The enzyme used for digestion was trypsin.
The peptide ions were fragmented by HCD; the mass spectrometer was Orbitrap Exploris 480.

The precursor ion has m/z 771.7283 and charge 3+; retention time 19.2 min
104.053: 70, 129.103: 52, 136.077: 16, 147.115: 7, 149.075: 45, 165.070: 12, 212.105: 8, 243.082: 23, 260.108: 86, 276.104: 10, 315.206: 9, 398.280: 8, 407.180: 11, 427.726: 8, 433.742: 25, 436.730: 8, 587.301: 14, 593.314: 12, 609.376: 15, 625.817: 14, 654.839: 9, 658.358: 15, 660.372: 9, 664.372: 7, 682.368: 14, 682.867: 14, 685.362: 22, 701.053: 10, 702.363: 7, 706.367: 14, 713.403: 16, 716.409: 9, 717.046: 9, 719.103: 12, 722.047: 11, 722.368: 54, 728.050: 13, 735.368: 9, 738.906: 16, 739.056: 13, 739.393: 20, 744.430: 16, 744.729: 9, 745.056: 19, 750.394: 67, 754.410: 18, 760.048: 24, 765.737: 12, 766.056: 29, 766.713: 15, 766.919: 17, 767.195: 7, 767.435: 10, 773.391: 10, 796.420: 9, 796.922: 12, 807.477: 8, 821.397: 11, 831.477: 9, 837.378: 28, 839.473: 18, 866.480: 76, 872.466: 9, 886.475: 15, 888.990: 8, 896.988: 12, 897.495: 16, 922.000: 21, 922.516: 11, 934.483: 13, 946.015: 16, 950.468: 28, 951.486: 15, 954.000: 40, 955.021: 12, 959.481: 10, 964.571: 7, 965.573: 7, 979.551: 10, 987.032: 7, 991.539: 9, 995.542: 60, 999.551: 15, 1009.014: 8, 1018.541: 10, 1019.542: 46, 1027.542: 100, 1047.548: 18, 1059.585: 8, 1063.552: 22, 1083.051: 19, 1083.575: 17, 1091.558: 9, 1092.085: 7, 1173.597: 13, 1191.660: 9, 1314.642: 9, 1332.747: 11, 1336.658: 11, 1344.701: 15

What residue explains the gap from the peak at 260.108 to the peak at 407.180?
They sit 147.072 apart, and that matches phenylalanine (F) (residue mass 147.068).

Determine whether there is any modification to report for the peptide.
Yes: oxidation on M16.

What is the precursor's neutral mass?
2312.163 Da; that is (m/z − 1.00728) times 3.

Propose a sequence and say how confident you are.
1. MQFNDTEKKKLLDEGM[Oxidation]LTR 99%

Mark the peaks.
imm(M) (104.053); b2-17 (243.082); b2 (260.108); b3 (407.180); y5 (593.314); b10^2 (625.817); y6-64 (658.358); y11^2 (660.372); b11^2 (682.368); b11^2 13C (682.867); y17^3 (685.362); y6 (722.368); y18^3 (728.050); b12^2 (738.906); p-64^3 (750.394); p-18^3 (765.737); p-17^3 (766.056); y7-64 (773.391); b13^2 (796.420); b13^2 13C (796.922); y14-64^2 (807.477); y7 (837.378); y14^2 (839.473); y8-64 (886.475); y15^2 (896.988); y15^2 13C (897.495); y8 (950.468); y16^2 (954.000); y17-64^2 (995.542); y9-64 (999.551); y17-18^2 (1018.541); y17^2 (1027.542); y9 (1063.552); y18-17^2 (1083.051); y18^2 (1091.558); y10 (1191.660)